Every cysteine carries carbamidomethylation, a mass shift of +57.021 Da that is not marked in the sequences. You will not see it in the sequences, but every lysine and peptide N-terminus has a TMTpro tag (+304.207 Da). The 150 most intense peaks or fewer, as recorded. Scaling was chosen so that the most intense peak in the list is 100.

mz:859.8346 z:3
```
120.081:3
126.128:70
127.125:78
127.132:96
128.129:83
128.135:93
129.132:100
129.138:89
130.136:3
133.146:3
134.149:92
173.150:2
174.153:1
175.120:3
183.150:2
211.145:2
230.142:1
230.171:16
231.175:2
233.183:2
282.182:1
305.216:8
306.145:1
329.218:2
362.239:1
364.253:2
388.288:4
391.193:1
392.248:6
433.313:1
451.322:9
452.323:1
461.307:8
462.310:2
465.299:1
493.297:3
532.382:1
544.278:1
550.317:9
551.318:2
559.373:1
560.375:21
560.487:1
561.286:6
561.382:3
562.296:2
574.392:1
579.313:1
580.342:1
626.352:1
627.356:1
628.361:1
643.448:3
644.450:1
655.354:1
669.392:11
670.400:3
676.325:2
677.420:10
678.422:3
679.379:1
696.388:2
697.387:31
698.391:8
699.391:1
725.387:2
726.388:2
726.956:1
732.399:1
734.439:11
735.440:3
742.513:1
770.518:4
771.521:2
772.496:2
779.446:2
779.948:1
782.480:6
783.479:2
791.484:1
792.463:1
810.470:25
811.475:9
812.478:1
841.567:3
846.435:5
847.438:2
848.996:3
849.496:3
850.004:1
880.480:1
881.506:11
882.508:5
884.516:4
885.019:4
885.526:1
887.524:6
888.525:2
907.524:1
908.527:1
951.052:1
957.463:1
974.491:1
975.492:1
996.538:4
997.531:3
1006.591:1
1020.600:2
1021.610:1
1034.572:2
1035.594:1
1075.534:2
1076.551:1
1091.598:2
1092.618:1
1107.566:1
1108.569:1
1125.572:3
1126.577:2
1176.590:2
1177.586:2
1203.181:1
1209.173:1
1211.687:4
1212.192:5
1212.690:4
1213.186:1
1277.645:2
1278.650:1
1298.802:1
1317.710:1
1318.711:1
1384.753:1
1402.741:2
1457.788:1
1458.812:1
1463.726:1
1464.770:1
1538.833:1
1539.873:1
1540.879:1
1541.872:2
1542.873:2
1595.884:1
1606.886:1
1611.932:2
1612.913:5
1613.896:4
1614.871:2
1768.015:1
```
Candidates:
1. STGFIPIKEDFGPEK: 99%
Elemental formula: C101[13C]21H192N20[15N]6O33; Monoisotopic mass: 2576.4672 Da; Mass error: +5.7 ppm; Bonds covered: 13 of 14; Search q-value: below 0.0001; Species: Mus musculus; Residues whose order the peaks leave open: P13-E14
Annotated peaks:
Imm-F 120.081
reporter 126.128
reporter 127.125
reporter 127.132
reporter 128.129
reporter 128.135
reporter 129.132
reporter 129.138
reporter 130.136
reporter 133.146
reporter 134.149
int(IP-CO) 183.150
int(IP) 211.145
whole tag 305.216
int(TGF) 306.145
a1 364.253
b1 392.248
y1-H2O 433.313
y1 451.322
y1 M+1 452.323
a2 465.299
b2 493.297
b3 550.317
b3 M+1 551.318
int(PIK) 643.448
int(PIK) M+1 644.450
a4 669.392
a4 M+1 670.400
y3 677.420
y3 M+1 678.422
b4-H2O 679.379
b4 697.387
b4 M+1 698.391
b4 M+2 699.391
b8++ 726.956
y4 734.439
y4 M+1 735.440
int(PIKE) 772.496
y8++ 779.446
y8++ M+1 779.948
b9-H2O++ 782.480
b9++ 791.484
b5-H2O 792.463
b5 810.470
b5 M+1 811.475
b5 M+2 812.478
b10++ 848.996
b10++ M+1 849.496
b10++ M+2 850.004
y5 881.506
y5 M+1 882.508
y10++ 884.516
y10++ M+1 885.019
y10++ M+2 885.526
int(PIKED) 887.524
int(PIKED) M+1 888.525
b6 907.524
b6 M+1 908.527
b12++ 951.052
y6 996.538
b7 1020.600
b7 M+1 1021.610
y7-H2O 1107.566
y7-H2O M+1 1108.569
y7 1125.572
y7 M+1 1126.577
y8-H2O 1539.873
y8-H2O M+1 1540.879
y8-H2O M+2 1541.872
y8-H2O M+3 1542.873
y10 1768.015

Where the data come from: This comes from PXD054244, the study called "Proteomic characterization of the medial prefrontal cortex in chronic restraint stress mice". Biological source: Mus musculus. Experimental condition: material: medial prefrontal cortex. Proteolysis: trypsin. Run on Orbitrap Fusion Lumos.